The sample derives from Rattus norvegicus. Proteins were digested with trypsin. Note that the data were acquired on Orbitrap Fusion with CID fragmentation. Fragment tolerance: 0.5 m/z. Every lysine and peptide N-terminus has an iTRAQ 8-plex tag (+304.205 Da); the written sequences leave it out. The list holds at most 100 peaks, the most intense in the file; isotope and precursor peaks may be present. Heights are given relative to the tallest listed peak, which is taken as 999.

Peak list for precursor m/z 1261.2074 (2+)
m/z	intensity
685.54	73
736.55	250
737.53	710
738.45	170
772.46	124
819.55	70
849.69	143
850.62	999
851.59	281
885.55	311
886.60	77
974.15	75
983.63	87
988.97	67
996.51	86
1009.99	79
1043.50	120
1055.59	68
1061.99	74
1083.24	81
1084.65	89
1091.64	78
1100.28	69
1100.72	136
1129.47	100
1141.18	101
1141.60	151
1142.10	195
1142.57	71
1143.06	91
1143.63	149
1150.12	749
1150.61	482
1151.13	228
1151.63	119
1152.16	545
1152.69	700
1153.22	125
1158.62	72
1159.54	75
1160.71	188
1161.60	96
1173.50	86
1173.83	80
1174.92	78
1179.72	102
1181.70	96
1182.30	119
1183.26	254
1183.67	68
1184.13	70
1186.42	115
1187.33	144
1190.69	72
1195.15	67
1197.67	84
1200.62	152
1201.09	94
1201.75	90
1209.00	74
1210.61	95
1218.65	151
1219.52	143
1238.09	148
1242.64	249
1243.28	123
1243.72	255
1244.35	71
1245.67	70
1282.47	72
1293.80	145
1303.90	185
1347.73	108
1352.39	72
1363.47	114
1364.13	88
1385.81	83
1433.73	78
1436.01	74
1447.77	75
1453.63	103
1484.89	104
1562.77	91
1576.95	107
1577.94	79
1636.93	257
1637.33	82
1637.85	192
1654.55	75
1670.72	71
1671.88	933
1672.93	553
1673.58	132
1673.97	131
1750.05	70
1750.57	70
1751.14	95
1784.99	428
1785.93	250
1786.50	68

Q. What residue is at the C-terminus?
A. K, that is, lysine.

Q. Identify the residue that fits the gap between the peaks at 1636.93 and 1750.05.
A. Between the peaks lies a gap of 113.12, matching leucine or isoleucine (L/I), for which the residue mass is 113.08.

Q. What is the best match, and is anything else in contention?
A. KIPNIEMSDLSFSK
Confidence: 0.99

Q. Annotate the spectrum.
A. y3 (685.54) | b1 (737.53) | b1 M+1 (738.45) | y4 (772.46) | b2 (850.62) | b2 M+1 (851.59) | y5 (885.55) | y5 M+1 (886.60) | y8-H2O (1200.62) | y8 (1218.65) | y8 M+1 (1219.52) | b6 (1303.90) | y9 (1347.73) | b9 (1636.93) | y12 (1671.88) | y12 M+1 (1672.93) | b10 (1750.05) | y13 (1784.99) | y13 M+1 (1785.93)

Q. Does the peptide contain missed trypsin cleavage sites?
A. 1 in total, after K1.

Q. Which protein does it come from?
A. Beta-2-microglobulin (B2m, P07151), residues 65 to 78.

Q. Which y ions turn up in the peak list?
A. y3, y4, y5, y8, y9, y12 and y13.

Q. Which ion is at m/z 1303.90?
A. You are looking at b6 at m/z 1303.90, which corresponds to the first 6 residues (KIPNIE), charge 1+.